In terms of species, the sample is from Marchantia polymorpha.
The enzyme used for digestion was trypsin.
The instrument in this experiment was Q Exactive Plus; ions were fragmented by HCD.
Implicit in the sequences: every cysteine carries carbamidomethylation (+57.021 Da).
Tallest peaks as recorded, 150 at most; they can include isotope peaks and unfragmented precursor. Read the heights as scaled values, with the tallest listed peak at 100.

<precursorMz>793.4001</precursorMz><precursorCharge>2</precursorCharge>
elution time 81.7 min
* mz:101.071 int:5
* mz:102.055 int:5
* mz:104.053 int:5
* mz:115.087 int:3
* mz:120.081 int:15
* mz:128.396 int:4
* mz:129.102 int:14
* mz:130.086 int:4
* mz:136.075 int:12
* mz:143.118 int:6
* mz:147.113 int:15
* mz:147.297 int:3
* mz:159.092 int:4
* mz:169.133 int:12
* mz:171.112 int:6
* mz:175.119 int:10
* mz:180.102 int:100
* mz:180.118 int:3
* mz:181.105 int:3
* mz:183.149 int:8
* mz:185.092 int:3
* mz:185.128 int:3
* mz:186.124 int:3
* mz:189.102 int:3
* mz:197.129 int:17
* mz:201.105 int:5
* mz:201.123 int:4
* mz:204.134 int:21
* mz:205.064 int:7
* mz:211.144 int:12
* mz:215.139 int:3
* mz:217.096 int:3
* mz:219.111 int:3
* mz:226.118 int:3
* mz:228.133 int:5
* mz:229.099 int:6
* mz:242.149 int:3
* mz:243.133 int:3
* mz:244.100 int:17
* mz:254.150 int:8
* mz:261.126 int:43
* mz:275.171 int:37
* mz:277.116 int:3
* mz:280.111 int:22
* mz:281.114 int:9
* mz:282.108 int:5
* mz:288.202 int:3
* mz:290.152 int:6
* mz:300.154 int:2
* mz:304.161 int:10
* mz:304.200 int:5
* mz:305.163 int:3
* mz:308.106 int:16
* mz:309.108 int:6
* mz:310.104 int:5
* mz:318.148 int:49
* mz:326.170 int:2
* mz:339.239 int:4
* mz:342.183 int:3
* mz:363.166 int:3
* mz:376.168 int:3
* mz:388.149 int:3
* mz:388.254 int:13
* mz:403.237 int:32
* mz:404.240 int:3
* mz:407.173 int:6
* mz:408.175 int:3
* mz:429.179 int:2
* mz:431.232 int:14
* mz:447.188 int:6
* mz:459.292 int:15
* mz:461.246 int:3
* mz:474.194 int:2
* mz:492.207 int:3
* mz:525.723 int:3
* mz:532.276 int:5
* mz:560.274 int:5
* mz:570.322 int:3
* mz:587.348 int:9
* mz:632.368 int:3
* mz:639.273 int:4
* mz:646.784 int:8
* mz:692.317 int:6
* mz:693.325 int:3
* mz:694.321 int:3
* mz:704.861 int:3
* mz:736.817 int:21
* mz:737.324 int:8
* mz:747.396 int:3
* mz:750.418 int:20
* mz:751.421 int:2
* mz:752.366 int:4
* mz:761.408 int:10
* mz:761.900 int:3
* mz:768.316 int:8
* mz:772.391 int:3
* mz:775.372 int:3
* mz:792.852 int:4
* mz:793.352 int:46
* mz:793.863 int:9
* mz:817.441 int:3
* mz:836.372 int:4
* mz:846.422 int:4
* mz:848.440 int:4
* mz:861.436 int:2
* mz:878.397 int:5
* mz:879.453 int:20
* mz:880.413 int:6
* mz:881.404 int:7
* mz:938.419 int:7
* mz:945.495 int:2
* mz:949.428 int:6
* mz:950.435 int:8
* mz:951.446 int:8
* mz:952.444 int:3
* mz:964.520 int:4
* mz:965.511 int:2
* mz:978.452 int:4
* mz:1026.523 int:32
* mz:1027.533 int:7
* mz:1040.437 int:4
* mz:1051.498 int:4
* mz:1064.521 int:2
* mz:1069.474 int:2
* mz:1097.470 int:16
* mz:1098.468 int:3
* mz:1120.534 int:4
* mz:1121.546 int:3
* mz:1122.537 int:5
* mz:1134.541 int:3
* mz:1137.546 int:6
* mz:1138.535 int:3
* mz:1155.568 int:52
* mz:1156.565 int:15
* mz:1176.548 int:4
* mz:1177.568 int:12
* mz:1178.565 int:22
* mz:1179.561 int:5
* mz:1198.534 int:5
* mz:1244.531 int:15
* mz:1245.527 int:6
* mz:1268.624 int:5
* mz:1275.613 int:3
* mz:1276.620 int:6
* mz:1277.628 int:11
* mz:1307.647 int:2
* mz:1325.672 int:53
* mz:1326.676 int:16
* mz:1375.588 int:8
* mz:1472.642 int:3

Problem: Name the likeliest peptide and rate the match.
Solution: LM[+15.9949]GIEFEYQAIAGK (99%)

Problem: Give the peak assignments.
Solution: immonium Q 101.07; immonium E 102.06; immonium M 104.05; immonium F 120.08; y1-H2O+ 129.10; y1-NH3+ 130.09; immonium Y 136.08; int. GI-CO 143.12; y1+ 147.11; int. GI 171.11; int. AI 185.13; y2-H2O+ 186.12; b2-CH4SO+ 197.13; y2+ 204.13; int. M[+15.9949]G 205.06; int. IE-CO 215.14; int. IAG 242.15; int. IE 243.13; b3-CH4SO+ 254.15; b2+ 261.13; y3+ 275.17; int. EF 277.12; a3+ 290.15; int. GIE 300.15; b3+ 318.15; int. YQA 363.17; y4+ 388.25; a4+ 403.24; a4+ iso1 404.24; b4+ 431.23; int. M[+15.9949]GIE 447.19; y5+ 459.29; int. EYQA 492.21; a5+ 532.28; b5+ 560.27; y6-NH3+ 570.32; y6+ 587.35; y7+ 750.42; y7+ iso1 751.42; b7-CH4SO+ 772.39; y8+ 879.45; y9+ 1026.52; y9+ iso1 1027.53; b10-CH4SO+ 1134.54; y10-H2O+ 1137.55; y10-NH3+ 1138.54; y10+ 1155.57; y10+ iso1 1156.57; b10+ 1198.53; y12+ 1325.67; y12+ iso1 1326.68